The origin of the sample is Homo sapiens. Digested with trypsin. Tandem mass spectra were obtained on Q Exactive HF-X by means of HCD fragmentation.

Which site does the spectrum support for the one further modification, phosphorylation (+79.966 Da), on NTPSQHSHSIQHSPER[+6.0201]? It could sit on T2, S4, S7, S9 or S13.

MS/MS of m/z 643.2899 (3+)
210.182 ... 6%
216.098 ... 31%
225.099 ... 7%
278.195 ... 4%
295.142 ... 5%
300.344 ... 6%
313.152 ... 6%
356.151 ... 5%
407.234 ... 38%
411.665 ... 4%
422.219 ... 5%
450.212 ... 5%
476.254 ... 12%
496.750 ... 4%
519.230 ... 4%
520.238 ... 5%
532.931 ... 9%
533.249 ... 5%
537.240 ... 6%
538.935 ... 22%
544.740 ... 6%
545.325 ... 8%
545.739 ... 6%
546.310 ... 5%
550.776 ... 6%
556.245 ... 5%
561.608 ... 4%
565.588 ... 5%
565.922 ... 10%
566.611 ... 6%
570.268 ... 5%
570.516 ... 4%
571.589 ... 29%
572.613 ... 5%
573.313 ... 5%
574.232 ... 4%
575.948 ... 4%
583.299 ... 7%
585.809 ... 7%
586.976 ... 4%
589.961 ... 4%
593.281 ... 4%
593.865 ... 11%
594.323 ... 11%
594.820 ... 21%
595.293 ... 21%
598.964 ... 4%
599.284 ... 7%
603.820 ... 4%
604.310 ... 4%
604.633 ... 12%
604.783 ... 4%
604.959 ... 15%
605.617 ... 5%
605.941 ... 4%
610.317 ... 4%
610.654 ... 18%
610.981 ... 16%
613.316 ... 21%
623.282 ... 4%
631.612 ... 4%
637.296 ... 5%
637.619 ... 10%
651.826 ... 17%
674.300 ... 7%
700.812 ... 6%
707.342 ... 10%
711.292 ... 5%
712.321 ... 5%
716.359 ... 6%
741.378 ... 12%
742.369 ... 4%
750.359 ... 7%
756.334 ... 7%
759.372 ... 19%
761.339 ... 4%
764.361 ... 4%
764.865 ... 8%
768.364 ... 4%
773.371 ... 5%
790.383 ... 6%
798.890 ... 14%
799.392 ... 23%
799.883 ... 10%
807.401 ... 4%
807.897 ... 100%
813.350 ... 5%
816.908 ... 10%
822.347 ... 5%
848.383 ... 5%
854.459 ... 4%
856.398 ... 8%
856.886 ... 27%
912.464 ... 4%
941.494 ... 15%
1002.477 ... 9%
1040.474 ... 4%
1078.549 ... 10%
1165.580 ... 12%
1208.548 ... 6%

The peptide is NTPSQHSHSIQHS[+79.9663]PER[+6.0201]; the site is S13. With the modification on S13 there is a fit to y5^2+ at 356.151, y4 at 574.232 and y5 at 711.292; with it on S9 there is not. Ion evidence (y5^2+ at 356.151, y8^2+ at 520.238 and y5 at 711.292) fits S13, not S7. Compatible with y5^2+ at 356.151, y8^2+ at 520.238 and y11^2+ at 700.812: S13. Not compatible: S4.

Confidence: high
Assigned peaks: 216.098 [b2]; 225.099 [int. HS]; 295.142 [b3-H2O]; 313.152 [b3]; 356.151 [y5^2+]; 407.234 [y3]; 411.665 [y6-NH3^2+]; 450.212 [int. PSQH]; 476.254 [y4-H3PO4]; 520.238 [y8^2+]; 537.240 [int. PSQHS]; 571.589 [y14^3+]; 574.232 [y4]; 583.299 [y10-H3PO4^2+]; 613.316 [y5-H3PO4]; 623.282 [y10-H2O^2+]; 637.619 [prec-NH3^3+]; 651.826 [y11-H3PO4^2+]; 674.300 [int. PSQHSH]; 700.812 [y11^2+]; 711.292 [y5]; 712.321 [b13-H3PO4^2+]; 741.378 [y6-H3PO4]; 756.334 [y12-NH3^2+]; 759.372 [y13-H3PO4^2+]; 807.897 [y14-H3PO4^2+]; 854.459 [y7-H3PO4]; 856.886 [y14^2+]; 941.494 [y8-H3PO4]; 1078.549 [y9-H3PO4]; 1165.580 [y10-H3PO4]